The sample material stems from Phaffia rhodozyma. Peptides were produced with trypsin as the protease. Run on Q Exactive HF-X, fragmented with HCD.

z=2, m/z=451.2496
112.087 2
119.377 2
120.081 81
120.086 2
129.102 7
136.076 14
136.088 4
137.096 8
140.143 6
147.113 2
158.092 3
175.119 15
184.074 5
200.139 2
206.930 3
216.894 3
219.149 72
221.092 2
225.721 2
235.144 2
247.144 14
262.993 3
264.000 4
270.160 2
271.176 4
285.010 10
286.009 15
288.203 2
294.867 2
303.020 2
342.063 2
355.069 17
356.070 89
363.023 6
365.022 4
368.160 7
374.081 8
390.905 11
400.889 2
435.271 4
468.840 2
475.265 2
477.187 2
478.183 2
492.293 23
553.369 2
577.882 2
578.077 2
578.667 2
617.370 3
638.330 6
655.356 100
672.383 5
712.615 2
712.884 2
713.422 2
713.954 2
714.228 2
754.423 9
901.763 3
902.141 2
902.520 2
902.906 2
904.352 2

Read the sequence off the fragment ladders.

The precursor's neutral mass is 900.485 Da, given m/z 451.2496 and charge 2+.

y-ion series, C-terminus onward, starting at 19.018 (water plus a proton):
y1 175.119: +156.101 = R
y2 288.203: +113.084 = L/I
y3 435.271: +147.068 = F
y4 492.293: +57.022 = G
y5 655.356: +163.063 = Y
y6 754.423: +99.067 = V
Whole peptide (MH+) minus the last y ion: 147.07 = F

We match the spectrum to FVYGFLR, calculated mass 900.486 Da. The masses do not tell L from I, so that choice is not read from the ladders.

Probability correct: 99%
Labelled peaks: 655.356 -> y5+, 120.081 -> F immonium, 219.149 -> a2+, 492.293 -> y4+, 175.119 -> y1+, 136.076 -> Y immonium, 247.144 -> b2+, 754.423 -> y6+, 368.160 -> int YGF, 638.330 -> y5-NH3+, 435.271 -> y3+, 271.176 -> y2-NH3+, 158.092 -> y1-NH3+, 221.092 -> int YG, 112.087 -> R-NH3 immonium, 475.265 -> y4-NH3+, 288.203 -> y2+